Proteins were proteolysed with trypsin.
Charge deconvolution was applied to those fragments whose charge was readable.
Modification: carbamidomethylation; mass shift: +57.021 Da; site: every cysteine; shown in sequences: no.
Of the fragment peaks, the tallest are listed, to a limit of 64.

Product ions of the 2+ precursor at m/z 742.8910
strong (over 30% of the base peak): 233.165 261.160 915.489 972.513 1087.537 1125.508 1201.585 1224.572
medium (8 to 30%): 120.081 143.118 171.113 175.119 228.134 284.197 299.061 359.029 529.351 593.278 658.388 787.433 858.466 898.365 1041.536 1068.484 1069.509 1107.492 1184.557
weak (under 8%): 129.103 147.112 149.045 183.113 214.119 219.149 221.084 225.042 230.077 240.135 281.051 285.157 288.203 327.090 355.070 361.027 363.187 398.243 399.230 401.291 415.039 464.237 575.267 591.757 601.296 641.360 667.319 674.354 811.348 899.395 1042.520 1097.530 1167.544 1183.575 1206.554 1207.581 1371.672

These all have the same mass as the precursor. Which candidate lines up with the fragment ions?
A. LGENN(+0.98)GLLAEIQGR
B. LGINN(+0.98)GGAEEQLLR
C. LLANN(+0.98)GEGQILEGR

B
b and y ions matched: 3 for A, 16 for B and 2 for C.

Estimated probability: 99%
Peak identities:
175.119  y1+
288.203  y2+
401.291  y3+
529.351  y4+
658.388  y5+
787.433  y6+
858.466  y7+
915.489  y8+
972.513  y9+
1087.537  y10+
1201.585  y11+
601.296  y11++
1371.672  y13+
171.113  b2+
284.197  b3+
398.243  b4+
641.360  y5-NH3+
1183.575  y11-H2O+
1184.557  y11-NH3+
143.118  a2+
228.134  int IN
230.077  int NN(+0.98)
285.157  int GIN